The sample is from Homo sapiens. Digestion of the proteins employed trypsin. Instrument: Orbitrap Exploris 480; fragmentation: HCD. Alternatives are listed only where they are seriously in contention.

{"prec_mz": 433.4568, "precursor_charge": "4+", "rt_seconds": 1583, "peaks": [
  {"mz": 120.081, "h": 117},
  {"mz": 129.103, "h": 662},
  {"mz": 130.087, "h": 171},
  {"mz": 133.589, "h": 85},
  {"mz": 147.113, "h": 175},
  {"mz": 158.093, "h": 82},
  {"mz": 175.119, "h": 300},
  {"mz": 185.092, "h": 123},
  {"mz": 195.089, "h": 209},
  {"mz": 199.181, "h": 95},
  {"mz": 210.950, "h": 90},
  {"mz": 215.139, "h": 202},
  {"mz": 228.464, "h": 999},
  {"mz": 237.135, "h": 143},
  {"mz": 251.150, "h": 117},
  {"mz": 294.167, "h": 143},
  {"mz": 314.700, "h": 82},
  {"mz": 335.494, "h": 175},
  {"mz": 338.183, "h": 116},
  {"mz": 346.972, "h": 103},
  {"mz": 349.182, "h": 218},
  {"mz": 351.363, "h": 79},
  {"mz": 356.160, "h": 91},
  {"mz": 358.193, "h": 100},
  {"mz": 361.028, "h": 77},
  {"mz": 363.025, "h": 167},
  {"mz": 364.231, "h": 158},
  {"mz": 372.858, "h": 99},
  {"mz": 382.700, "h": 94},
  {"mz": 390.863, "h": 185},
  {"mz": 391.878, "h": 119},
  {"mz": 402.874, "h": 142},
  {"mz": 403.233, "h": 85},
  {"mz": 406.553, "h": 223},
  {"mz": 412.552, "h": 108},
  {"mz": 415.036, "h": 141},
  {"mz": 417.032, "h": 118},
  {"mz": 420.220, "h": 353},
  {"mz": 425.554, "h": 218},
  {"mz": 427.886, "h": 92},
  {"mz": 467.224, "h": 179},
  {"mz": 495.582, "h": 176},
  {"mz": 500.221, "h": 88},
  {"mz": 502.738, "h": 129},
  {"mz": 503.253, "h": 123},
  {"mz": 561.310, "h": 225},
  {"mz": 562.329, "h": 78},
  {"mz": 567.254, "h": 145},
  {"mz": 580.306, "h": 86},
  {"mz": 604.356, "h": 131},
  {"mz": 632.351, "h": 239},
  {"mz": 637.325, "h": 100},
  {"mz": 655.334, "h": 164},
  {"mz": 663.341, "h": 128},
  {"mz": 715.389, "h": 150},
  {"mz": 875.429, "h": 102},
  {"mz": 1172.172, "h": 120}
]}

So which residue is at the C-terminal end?
R, arginine.

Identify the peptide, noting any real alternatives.
RHPTYHPDM(ox)IEYR
Confidence: 99%

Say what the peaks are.
y1-NH3: 158.093
y1: 175.119
b2: 294.167
b8³⁺: 335.494
y2: 338.183
y3: 467.224
b8²⁺: 502.738
b9-H2O²⁺: 567.254
y4: 580.306
b5-H2O: 637.325
b5: 655.334
y7-CH4SO: 875.429

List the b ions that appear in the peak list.
b2, b5 and b8.

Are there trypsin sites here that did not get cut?
Cleavage was missed after R1, for a total of 1.

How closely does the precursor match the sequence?
Calculated m/z 433.4571 implies an error of -0.8 ppm.